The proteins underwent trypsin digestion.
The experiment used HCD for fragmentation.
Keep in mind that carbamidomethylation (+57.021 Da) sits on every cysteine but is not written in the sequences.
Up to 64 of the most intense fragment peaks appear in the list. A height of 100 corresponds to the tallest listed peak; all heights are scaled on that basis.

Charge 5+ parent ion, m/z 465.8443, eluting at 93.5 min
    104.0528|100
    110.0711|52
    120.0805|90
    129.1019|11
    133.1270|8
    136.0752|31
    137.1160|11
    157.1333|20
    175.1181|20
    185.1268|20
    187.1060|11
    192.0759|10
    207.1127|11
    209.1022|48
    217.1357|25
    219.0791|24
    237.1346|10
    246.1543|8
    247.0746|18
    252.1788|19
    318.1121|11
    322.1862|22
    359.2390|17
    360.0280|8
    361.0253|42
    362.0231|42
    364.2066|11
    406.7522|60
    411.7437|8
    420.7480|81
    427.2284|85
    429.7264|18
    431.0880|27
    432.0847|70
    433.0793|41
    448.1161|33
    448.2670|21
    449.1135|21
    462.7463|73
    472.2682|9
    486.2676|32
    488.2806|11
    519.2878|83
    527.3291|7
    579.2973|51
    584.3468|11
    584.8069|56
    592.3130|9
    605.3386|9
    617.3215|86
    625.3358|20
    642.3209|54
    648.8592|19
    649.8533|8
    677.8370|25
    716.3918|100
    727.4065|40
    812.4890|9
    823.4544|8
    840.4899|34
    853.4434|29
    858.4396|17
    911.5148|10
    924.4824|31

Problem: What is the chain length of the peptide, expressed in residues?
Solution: Residues: 20.

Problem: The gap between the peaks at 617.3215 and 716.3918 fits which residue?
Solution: The gap is 99.0703, which matches valine (V), residue mass 99.0684.

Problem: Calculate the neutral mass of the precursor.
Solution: It is 2324.185 Da, since (m/z − 1.00728) × 5 gives that value.

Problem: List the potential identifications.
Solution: KRLEEALMADMLAHVEELAR, 99%

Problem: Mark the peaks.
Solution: 104.05 (immonium M); 110.07 (immonium H); 157.13 (int AL-CO); 175.12 (y1); 185.13 (int AL); 209.10 (int AH); 219.08 (int DM-CO); 237.13 (int HV); 246.15 (y2); 247.07 (int DM); 318.11 (int MAD); 322.19 (int LAH); 359.24 (y3); 364.21 (b6++); 411.74 (b7-H2O++); 420.75 (b7++); 427.23 (y7++); 462.75 (y8++); 486.27 (b8++); 488.28 (y4); 519.29 (y9++); 527.33 (b4); 579.30 (b10++); 584.81 (y10++); 617.32 (y5); 642.32 (y11++); 677.84 (y12++); 716.39 (y6); 727.41 (b6); 812.49 (a7); 840.49 (b7); 853.44 (y7); 924.48 (y8)

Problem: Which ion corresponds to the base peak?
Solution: You are looking at immonium M at m/z 104.0528, which corresponds to the immonium ion of methionine.